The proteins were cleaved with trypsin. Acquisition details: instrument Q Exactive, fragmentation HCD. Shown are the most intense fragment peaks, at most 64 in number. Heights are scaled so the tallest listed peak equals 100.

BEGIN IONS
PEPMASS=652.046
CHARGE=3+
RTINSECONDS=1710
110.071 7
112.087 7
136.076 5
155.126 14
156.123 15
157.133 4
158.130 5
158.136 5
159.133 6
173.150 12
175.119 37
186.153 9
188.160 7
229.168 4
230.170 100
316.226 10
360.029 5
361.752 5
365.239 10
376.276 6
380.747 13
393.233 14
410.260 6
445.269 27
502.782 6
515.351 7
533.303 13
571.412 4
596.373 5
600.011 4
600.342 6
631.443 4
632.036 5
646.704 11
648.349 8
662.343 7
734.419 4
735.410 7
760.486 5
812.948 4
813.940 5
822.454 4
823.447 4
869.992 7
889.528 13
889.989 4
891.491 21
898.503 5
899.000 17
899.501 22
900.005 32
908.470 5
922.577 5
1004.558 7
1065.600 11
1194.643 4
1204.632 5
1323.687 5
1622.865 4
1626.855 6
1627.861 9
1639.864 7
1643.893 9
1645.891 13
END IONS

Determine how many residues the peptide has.
Number of residues: 10.

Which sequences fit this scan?
(tmt)-YK(tmt)AEDEEVK(tmt)R (confidence 99%)

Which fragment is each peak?
R-NH3 immonium = 112.09, Y immonium = 136.08, y1 = 175.12, cleaved tag = 230.17, y3++ = 316.23, a1 = 365.24, y4++ = 380.75, b1 = 393.23, y5++ = 445.27, y6++ = 502.78, y2-NH3 = 515.35, b5++ = 533.30, y3 = 631.44, b7++ = 662.34, y4 = 760.49, y5 = 889.53, y6 = 1004.56, b5 = 1065.60, b6 = 1194.64, y8 = 1204.63, b7 = 1323.69

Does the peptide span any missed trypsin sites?
Missed cleavage count: 2; located after K2 and K9.

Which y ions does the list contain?
y1, y3, y4, y5, y6 and y8.

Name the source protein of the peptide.
Heat shock protein hsp70 (hsp70, Q40980, Pisum sativum), residues 530 to 539.